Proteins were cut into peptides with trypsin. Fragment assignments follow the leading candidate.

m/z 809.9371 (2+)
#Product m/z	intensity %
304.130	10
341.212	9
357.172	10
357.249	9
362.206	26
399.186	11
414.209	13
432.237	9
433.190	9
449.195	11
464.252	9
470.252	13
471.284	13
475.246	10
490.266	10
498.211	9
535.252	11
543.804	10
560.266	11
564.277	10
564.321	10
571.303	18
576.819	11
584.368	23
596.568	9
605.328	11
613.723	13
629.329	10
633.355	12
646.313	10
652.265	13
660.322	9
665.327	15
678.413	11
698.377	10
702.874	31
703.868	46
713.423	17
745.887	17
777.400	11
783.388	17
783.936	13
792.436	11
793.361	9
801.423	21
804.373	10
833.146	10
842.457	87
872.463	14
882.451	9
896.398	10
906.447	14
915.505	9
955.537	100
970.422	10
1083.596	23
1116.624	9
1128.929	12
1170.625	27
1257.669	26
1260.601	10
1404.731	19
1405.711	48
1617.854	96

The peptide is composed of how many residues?
14 amino acid residues.

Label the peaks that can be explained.
y3+ 357.249
y4+ 471.284
y5+ 584.368
y6+ 713.423
y7+ 842.457
y8+ 955.537
y9+ 1083.596
y10+ 1170.625
y11+ 1257.669
y11++ 629.329
y12+ 1404.731
y12++ 702.874
b3+ 362.206
b7+ 777.400
b8+ 906.447
y10-H2O++ 576.819
b6-H2O+ 646.313
parent-NH3++ 801.423
internal-ELN 357.172

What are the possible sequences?
TLFSSQIEELNLPK
Confidence: 99%
Other candidates: none

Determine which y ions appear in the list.
y3, y4, y5, y6, y7, y8, y9, y10, y11 and y12.

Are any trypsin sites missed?
Count: 0.

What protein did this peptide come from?
Serine (or cysteine) peptidase inhibitor, clade A, member 3K (Serpina3k, A0A0R4J0I1), residues 301 to 314.

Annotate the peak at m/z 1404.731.
That's y12+ at m/z 1404.731, in other words the last 12 residues (FSSQIEELNLPK), charge 1+.